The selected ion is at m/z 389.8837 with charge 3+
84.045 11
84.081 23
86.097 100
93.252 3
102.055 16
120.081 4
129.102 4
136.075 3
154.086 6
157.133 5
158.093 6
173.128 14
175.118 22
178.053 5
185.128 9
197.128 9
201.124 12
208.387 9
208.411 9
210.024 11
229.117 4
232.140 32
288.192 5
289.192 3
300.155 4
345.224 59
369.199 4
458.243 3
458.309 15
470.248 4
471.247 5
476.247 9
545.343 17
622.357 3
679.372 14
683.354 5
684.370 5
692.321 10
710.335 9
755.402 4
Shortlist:
1. KTYTESLIGR - 99%
Modifications: none; Formula: C51H86N14O17; Mass error: -0.2 ppm; Matched intensity: 72%; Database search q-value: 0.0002; Source protein: Alpha-ketoglutarate decarboxylase (kgd, A0A9R0P5B5); Protein positions: 790-799; Precursor neutral mass: 1166.629 Da; Residues the ladder does not order: K1-E5
Annotated peaks: 84.045 is immonium E-H2O, 84.081 is immonium K-NH3, 86.097 is immonium L/I, 102.055 is immonium E, 136.075 is immonium Y, 158.093 is y1-NH3, 173.128 is internal-SL-CO, 175.118 is y1, 201.124 is internal-SL, 232.140 is y2, 345.224 is y3, 458.309 is y4, 476.247 is b4-H2O, 545.343 is y5, 692.321 is b6-H2O, 710.335 is b6
Likely interfering peptide: LADLANVTGHR/3 at m/z 389.55, with 185.128 is b2, 300.155 is b3, 369.199 is y3, 470.248 is y4, 683.354 is y6

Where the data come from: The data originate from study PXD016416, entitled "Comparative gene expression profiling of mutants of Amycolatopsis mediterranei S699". Sample origin: Amycolatopsis mediterranei S699. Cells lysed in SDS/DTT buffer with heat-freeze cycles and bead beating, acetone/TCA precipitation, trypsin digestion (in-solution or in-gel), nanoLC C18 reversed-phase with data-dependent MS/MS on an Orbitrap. Experimental condition: material: cells. Protease: trypsin. The instrument used was Q Exactive.